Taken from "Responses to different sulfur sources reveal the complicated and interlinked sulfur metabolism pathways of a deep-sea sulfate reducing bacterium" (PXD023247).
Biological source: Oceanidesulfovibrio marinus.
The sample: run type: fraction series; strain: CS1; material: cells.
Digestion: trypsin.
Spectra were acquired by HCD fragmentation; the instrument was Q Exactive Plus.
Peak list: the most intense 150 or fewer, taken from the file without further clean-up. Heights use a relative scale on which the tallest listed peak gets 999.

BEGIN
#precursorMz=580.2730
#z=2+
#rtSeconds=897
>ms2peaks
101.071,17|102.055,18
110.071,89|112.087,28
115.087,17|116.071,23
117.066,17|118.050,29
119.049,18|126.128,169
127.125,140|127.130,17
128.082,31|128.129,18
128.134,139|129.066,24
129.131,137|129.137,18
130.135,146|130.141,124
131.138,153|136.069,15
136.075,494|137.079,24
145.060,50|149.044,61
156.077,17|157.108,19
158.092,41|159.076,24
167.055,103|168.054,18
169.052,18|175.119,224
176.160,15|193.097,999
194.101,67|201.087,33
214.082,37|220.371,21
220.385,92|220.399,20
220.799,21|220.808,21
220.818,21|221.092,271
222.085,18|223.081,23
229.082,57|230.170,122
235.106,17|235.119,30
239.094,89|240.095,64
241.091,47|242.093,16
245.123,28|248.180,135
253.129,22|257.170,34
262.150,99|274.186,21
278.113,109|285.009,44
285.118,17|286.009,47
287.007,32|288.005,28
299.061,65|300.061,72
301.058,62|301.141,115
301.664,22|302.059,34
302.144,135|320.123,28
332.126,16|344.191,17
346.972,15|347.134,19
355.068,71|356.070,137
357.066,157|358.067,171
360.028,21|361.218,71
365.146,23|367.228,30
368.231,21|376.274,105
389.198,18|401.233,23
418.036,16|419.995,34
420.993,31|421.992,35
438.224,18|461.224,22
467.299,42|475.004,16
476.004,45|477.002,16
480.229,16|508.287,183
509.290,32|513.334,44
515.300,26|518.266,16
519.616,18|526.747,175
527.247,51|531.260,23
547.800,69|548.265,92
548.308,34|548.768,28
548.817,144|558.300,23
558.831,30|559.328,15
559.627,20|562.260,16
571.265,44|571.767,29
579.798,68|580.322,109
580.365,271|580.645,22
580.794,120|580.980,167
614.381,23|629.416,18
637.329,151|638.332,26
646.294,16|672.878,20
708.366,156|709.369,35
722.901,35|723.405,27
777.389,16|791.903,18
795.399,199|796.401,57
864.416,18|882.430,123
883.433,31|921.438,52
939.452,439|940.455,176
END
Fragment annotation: 175.119 y1 +R; 262.150 y2 +S; 361.218 y3 +V; 508.287 y4 +F; 637.329 y5 +E; 708.366 y6 +A; 795.399 y7 +S; 882.430 y8 +S; 939.452 y9 +G; 221.092 b2 +GY; 278.113 b3 +G; 365.146 b4 +S; 157.108 y1-H2O; 158.092 y1-NH3; 245.123 y2-NH3; 344.191 y3-NH3; 777.389 y7-H2O; 389.198 y7-H2O 2+; 864.416 y8-H2O; 921.438 y9-H2O; 461.224 y9-H2O 2+; 347.134 b4-H2O; 193.097 a2; 571.265 precursor-H2O 2+; 117.066 GS-CO internal; 145.060 GS internal; 159.076 SA internal; 201.087 AE internal; 102.055 immonium E; 112.087 immonium R-NH3; 136.075 immonium Y; 126.128 tag reporter; 127.125 tag reporter; 127.130 tag reporter; 128.129 tag reporter; 128.134 tag reporter; 129.131 tag reporter; 129.137 tag reporter; 130.135 tag reporter; 130.141 tag reporter; 131.138 tag reporter; 137.079 immonium Y 13C; 194.101 a2 13C; 509.290 y4 13C; 571.767 precursor-H2O 2+ 13C; 638.332 y5 13C; 709.369 y6 13C; 796.401 y7 13C; 883.433 y8 13C; 940.455 y9 13C
Candidate: GYGSSAEFVSR
P(correct): 99%
Chemical formula: C50H74N14O18; Theoretical neutral mass: 1158.5306 Da; Share of listed intensity explained: 53%; Backbone bonds with an ion: 9 of 10; Protein: Aminotransferase (DQK91_06245, A0A6P1ZI72); Residues: 336-346; Precursor neutral mass: 1158.531 Da